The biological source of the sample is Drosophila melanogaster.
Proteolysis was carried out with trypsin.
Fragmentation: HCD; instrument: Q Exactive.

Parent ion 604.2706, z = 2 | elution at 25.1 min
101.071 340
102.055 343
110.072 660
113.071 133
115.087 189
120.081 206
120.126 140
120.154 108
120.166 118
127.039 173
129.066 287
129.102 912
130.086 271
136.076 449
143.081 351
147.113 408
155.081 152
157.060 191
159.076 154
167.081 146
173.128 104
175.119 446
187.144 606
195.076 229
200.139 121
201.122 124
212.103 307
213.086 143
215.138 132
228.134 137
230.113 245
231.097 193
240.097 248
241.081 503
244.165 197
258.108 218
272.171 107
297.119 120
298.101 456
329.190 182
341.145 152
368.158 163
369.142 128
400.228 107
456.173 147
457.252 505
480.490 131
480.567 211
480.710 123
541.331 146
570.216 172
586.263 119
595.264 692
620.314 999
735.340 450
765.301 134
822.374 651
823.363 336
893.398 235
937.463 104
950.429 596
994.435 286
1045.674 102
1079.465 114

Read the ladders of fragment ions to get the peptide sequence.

A neutral mass of 1206.527 Da follows from the precursor at m/z 604.2706 with charge 2+.

y-ion ladder, read starting at the C-terminus, from H2O plus a proton (19.018):
y1 175.119: +156.101 = R
y2 272.171: +97.052 = P
y3 329.190: +57.019 = G
y4 400.228: +71.038 = A
y5 457.252: +57.024 = G
y6 620.314: +163.062 = Y
y7 735.340: +115.026 = maybe D
y8 822.374: +87.034 = S
y9 893.398: +71.024 = A
y10 950.429: +57.031 = G
y11 1079.465: +129.036 = E
From the final y ion to the full peptide (MH+): 128.07 = Q

Putting the steps together: QEGAS{115.026}YGAGPR. This is not a full sequence.

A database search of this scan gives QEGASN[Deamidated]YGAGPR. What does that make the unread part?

The gap of 115.026 is N[Deamidated], calculated 115.027.
Whole peptide: calculated 1206.527 Da, measured 1206.527.

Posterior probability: 0.99
Assigned peaks: y6 (620.314); p-H2O^2+ (595.264); y8 (822.374); y10 (950.429); y5 (457.252); b2-NH3 (241.081); b3-NH3 (298.101); y7 (735.340); Y immonium (136.076); y1 (175.119); E immonium (102.055); a1 (101.071); int(GA) (129.066); b2-H2O (240.097); a2 (230.113); y9 (893.398); b2 (258.108); y3 (329.190); b6-H2O (570.216); b4-H2O (368.158); int(AS) (159.076); int(GP) (155.081); b5-NH3 (456.173); b4-NH3 (369.142); b3-H2O (297.119); y11 (1079.465); y4 (400.228); y2 (272.171)